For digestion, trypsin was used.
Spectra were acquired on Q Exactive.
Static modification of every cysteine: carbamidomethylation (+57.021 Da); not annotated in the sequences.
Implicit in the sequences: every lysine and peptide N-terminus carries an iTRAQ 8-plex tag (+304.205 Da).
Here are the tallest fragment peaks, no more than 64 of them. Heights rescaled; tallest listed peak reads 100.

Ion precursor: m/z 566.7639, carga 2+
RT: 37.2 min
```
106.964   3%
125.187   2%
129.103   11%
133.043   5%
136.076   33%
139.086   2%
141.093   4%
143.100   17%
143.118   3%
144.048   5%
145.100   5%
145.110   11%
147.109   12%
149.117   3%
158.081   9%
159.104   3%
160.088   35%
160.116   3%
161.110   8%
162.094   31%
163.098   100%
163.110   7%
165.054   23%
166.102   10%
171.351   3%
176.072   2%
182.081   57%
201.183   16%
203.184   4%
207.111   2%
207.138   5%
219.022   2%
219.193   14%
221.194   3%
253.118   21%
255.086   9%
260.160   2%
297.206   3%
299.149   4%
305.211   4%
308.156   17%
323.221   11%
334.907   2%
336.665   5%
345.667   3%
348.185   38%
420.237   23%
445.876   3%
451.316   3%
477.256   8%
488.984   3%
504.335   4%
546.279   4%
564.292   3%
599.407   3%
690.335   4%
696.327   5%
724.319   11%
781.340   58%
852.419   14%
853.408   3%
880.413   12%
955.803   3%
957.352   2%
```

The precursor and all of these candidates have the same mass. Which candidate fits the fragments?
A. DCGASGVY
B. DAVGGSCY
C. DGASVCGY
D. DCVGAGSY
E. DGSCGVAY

DGSCGVAY (E). Per candidate, the matched b and y ions number 2 for A, 2 for B, 3 for C, 2 for D and 8 for E.

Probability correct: 99%
Explained peaks: immonium C(cam) at 133.043, immonium Y at 136.076, y1+ at 182.081, y2+ at 253.118, intact tag at 305.211, b1+ at 420.237, b2+ at 477.256, b3-H2O+ at 546.279, b3+ at 564.292, a4+ at 696.327, b4+ at 724.319, b5+ at 781.340, a6+ at 852.419, b6+ at 880.413